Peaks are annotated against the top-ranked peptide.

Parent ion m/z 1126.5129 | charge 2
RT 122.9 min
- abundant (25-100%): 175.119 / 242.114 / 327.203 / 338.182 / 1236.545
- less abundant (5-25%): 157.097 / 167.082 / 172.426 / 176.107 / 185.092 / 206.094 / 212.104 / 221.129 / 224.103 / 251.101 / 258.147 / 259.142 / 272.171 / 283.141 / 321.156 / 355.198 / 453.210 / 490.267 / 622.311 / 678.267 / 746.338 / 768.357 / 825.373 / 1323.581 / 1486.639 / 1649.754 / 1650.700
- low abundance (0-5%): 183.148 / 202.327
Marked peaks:
157.097 → int(PS-CO)
167.082 → int(PS-H2O)
175.119 → y1
185.092 → int(PS)
212.104 → int(PN)
221.129 → a2
224.103 → int(PSG-H2O)
242.114 → int(PSG)
251.101 → int(YS)
258.147 → int(SGL)
283.141 → int(PNA)
321.156 → y2-NH3
338.182 → y2
355.198 → int(PSGL)
453.210 → y3
768.357 → y6
825.373 → y7
1236.545 → y11
1323.581 → y12
1486.639 → y13
Possible identities:
* FTPSGLYYSPNAEGSLDDYR - probable, 90%
PTMs: none
Calculated monoisotopic mass: 2251.0069 Da
Share of listed intensity explained: 73%
Bonds covered: 8 of 19
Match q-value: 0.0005
Species: Chlamydomonas reinhardtii
Observed mass: 2251.011 Da

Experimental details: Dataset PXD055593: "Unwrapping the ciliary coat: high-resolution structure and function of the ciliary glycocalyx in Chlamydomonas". The sample was taken from Chlamydomonas reinhardtii. Sample details: strain: M32; genotype: wild type; material: isolated cilia. Protease for the digest: trypsin. Spectra from Q Exactive HF, fragmentation method HCD.